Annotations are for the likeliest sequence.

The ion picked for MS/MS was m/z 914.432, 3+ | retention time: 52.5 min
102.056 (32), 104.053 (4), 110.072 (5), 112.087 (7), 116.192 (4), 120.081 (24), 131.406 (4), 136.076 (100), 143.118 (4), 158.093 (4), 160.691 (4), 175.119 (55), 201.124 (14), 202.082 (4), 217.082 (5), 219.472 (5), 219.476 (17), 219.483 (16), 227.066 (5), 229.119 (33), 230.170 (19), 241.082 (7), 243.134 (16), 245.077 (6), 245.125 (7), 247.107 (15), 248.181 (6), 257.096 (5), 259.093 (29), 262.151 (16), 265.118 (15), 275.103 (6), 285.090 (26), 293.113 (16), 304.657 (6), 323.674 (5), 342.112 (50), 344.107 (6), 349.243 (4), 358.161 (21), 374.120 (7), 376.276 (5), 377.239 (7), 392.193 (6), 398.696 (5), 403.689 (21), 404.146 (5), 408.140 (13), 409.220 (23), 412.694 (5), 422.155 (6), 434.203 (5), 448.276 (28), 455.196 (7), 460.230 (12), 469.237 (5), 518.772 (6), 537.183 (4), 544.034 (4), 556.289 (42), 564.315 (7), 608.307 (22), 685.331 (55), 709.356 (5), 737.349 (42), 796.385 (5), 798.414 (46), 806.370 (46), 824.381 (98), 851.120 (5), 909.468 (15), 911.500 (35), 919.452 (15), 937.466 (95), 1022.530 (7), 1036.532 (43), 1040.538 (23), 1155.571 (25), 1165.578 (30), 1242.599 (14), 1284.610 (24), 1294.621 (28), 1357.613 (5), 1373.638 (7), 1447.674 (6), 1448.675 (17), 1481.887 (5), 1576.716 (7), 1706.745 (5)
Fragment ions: 175.119 [y1 +R] | 262.151 [y2 +S] | 409.220 [y3 +F] | 556.289 [y4 +F] | 685.331 [y5 +E] | 798.414 [y6 +I] | 911.500 [y7 +L] | 1040.538 [y8 +E] | 1155.571 [y9 +D] | 1284.610 [y10 +E] | 1447.674 [y11 +Y] | 1576.716 [y12 +E] | 377.239 [b1 +[TMT6plex]-F] | 448.276 [b2 +A] | 608.307 [b3 +C[Carbamidomethyl]] | 737.349 [b4 +E] | 824.381 [b5 +S] | 937.466 [b6 +I] | 1036.532 [b7 +V] | 1165.578 [b8 +E] | 1294.621 [b9 +E] | 158.093 [y1-NH3] | 245.125 [y2-NH3] | 392.193 [y3-NH3] | 1022.530 [y8-H2O] | 806.370 [b5-H2O] | 919.452 [b6-H2O] | 349.243 [a1] | 709.356 [a4] | 796.385 [a5] | 909.468 [a6] | 201.124 [int SI] | 217.082 [int ES] | 227.066 [int ED-H2O] | 229.119 [int VE] | 241.082 [int EE-H2O] | 243.134 [int EL] | 245.077 [int ED] | 259.093 [int EE] | 265.118 [int EY-CO] | 275.103 [int EY-H2O] | 293.113 [int EY] | 358.161 [int VEE] | 374.120 [int EDE] | 404.146 [int EEY-H2O] | 408.140 [int YED] | 422.155 [int EEY] | 537.183 [int EYED] | 102.056 [Imm-E] | 112.087 [Imm-R-NH3] | 120.081 [Imm-F] | 136.076 [Imm-Y] | 230.170 [tag ion]
Matches:
1) [TMT6plex]-FAC[Carbamidomethyl]ESIVEEYEDELIEFFSR - firm
Elemental formula: C121[13C]4H182N25[15N]O41S
Calculated mass: 2740.2781 Da
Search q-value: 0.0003
Precursor neutral mass: 2740.274 Da
Order taken from the database: none

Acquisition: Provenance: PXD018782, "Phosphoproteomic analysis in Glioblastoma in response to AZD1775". The sample is from Homo sapiens. Proteolysis: trypsin. MS2 fragmentation method: HCD.